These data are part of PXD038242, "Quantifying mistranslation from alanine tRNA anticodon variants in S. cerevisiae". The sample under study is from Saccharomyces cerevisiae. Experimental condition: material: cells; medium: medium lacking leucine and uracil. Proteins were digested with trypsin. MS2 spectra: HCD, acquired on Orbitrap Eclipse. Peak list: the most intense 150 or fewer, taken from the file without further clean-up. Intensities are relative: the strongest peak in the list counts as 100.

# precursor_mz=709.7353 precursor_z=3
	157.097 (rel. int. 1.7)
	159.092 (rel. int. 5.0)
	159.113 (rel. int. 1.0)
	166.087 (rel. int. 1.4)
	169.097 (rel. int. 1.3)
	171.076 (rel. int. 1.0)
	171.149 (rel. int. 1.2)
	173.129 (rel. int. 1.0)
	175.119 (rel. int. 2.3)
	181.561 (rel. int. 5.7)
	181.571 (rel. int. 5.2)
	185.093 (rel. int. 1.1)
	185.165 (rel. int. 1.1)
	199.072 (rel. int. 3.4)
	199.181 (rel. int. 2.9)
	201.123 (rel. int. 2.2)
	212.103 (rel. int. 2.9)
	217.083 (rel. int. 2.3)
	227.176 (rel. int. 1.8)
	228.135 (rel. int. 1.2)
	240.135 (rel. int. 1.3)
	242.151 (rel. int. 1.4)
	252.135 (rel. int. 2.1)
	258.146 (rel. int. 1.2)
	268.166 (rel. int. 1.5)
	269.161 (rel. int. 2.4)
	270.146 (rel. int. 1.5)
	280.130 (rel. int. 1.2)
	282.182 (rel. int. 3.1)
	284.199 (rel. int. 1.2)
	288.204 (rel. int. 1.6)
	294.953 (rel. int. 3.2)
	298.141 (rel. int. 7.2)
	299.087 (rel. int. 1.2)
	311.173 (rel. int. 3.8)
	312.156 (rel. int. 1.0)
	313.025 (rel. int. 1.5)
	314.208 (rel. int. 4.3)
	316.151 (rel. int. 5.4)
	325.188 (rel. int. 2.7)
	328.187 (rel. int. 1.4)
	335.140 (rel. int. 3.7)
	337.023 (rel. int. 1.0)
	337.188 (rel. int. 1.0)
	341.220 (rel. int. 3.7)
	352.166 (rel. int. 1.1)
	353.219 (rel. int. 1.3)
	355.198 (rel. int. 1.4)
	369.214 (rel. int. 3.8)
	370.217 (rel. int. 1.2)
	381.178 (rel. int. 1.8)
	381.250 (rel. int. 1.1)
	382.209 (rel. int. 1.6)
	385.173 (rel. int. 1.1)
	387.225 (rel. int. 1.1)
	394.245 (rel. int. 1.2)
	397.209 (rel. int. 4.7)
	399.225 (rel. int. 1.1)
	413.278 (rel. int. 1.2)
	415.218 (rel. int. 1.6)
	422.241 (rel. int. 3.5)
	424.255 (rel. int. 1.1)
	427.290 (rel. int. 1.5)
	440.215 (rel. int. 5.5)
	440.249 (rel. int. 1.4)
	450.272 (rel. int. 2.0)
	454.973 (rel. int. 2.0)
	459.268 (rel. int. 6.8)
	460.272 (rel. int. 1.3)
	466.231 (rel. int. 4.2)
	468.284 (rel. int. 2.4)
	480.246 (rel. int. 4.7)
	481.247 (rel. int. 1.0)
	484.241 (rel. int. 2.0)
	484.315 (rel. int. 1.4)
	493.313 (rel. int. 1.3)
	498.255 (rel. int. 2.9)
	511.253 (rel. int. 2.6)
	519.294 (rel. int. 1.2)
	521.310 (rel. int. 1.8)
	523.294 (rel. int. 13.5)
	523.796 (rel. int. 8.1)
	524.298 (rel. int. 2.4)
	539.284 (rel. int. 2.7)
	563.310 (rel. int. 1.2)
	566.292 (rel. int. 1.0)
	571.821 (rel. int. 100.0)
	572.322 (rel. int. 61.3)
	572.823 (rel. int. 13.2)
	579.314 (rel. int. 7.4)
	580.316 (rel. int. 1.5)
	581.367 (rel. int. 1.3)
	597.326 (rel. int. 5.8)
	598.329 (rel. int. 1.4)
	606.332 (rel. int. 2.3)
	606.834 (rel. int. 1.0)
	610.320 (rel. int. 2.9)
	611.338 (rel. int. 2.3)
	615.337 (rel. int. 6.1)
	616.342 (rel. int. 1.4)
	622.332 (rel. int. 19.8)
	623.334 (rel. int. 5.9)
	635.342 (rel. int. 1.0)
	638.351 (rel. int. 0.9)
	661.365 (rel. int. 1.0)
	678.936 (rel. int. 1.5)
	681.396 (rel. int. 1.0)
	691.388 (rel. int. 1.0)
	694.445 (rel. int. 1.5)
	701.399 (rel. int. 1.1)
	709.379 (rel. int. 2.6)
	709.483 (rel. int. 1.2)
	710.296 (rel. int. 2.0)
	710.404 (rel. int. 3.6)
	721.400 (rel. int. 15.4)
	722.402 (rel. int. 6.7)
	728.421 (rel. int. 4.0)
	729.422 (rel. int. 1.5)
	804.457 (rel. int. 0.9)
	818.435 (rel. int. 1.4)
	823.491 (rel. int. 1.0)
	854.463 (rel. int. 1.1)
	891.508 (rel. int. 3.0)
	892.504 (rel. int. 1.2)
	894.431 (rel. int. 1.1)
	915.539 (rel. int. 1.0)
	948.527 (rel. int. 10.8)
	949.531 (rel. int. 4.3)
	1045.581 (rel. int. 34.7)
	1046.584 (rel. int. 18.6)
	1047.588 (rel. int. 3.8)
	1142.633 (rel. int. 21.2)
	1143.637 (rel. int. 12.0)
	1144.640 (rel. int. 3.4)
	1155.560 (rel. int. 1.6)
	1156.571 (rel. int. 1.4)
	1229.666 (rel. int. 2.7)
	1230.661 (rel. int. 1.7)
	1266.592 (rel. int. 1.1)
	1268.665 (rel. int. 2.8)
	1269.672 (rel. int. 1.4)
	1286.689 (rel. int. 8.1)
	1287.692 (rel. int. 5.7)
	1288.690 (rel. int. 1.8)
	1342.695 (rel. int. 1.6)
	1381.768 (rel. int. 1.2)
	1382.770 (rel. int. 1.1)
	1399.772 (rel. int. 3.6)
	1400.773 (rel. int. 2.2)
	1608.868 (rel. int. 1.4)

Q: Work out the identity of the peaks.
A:
m/z 175.12: y1
m/z 288.20: y2
m/z 459.27: y4
m/z 622.33: y5
m/z 721.40: y6
m/z 891.51: y7
m/z 948.53: y8
m/z 1045.58: y9
m/z 523.29: y9 2+
m/z 1142.63: y10
m/z 571.82: y10 2+
m/z 1229.67: y11
m/z 1286.69: y12
m/z 1399.77: y13
m/z 217.08: b2
m/z 316.15: b3
m/z 415.22: b4
m/z 615.34: b6
m/z 728.42: b7
m/z 563.31: y10-NH3 2+
m/z 606.33: y11-H2O 2+
m/z 1381.77: y13-H2O
m/z 691.39: y13-H2O 2+
m/z 199.07: b2-H2O
m/z 298.14: b3-H2O
m/z 397.21: b4-H2O
m/z 484.24: b5-H2O
m/z 597.33: b6-H2O
m/z 823.49: b8-H2O
m/z 854.46: b17-H2O 2+
m/z 387.23: a4
m/z 157.10: internal SP-CO
m/z 173.13: internal SL-CO
m/z 185.09: internal SP
m/z 199.18: internal LI-CO
m/z 201.12: internal SL
m/z 227.18: internal LI
m/z 228.14: internal GK[Acetyl]
m/z 240.14: internal LGS-H2O
m/z 252.14: internal PPG
m/z 258.15: internal LGS
m/z 284.20: internal ILG
m/z 314.21: internal SLI
m/z 325.19: internal PGK[Acetyl]
m/z 355.20: internal LGSP
m/z 413.28: internal VSLI
m/z 422.24: internal PPGK[Acetyl]
m/z 424.26: internal PGK[Acetyl]V
m/z 427.29: internal SLIL
m/z 521.31: internal PPGK[Acetyl]V
m/z 460.27: y4 M+1
m/z 523.80: y9 2+ M+1
m/z 524.30: y9 2+ M+2
m/z 572.32: y10 2+ M+1
m/z 572.82: y10 2+ M+2
m/z 598.33: b6-H2O M+1
m/z 606.83: y11-H2O 2+ M+1
m/z 616.34: b6 M+1
m/z 623.33: y5 M+1
m/z 722.40: y6 M+1
m/z 729.42: b7 M+1
m/z 892.50: y7 M+1
m/z 949.53: y8 M+1
m/z 1046.58: y9 M+1
m/z 1047.59: y9 M+2
m/z 1143.64: y10 M+1
m/z 1144.64: y10 M+2
m/z 1230.66: y11 M+1
m/z 1287.69: y12 M+1
m/z 1288.69: y12 M+2
m/z 1382.77: y13-H2O M+1
m/z 1400.77: y13 M+1

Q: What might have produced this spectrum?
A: ESVVSLILGSPPGK[Acetyl]VYGNLR (confidence 0.99)

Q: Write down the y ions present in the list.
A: y1, y2, y4, y5, y6, y7, y8, y9, y10, y11, y12 and y13.

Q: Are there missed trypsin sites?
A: Missed cleavages: none.